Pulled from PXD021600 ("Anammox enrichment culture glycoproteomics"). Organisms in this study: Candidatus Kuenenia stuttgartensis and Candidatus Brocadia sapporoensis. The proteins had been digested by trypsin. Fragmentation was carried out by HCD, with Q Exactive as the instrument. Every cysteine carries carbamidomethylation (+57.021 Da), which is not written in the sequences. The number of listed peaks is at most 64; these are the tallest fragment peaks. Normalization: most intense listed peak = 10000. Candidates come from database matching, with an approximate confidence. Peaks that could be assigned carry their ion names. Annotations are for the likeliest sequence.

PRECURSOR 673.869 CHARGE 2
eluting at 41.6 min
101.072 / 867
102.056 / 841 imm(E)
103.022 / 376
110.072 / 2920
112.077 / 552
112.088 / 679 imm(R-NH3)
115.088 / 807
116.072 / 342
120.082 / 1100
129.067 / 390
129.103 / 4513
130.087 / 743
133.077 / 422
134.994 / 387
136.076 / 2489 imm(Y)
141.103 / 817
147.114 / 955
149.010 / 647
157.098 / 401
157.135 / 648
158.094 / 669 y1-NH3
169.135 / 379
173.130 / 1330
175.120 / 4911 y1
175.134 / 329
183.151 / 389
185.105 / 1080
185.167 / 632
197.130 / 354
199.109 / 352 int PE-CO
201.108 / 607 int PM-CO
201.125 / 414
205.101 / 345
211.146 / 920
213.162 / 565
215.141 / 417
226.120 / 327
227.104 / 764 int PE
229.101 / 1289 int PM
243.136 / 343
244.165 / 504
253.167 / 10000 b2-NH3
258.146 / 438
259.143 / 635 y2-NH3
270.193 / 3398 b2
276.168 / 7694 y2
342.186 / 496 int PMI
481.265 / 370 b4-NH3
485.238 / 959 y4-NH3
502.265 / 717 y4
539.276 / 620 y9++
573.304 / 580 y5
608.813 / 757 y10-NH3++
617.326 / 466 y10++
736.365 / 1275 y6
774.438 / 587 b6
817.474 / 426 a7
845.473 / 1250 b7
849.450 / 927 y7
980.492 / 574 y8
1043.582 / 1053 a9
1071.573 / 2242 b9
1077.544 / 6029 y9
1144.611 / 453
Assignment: IRPMIYAPETR (99%)
Bond coverage: 9 of 10
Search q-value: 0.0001
Species: Kuenenia stuttgartiensis
Measured neutral mass: 1345.723 Da
Stretches of unproven order: P8-E9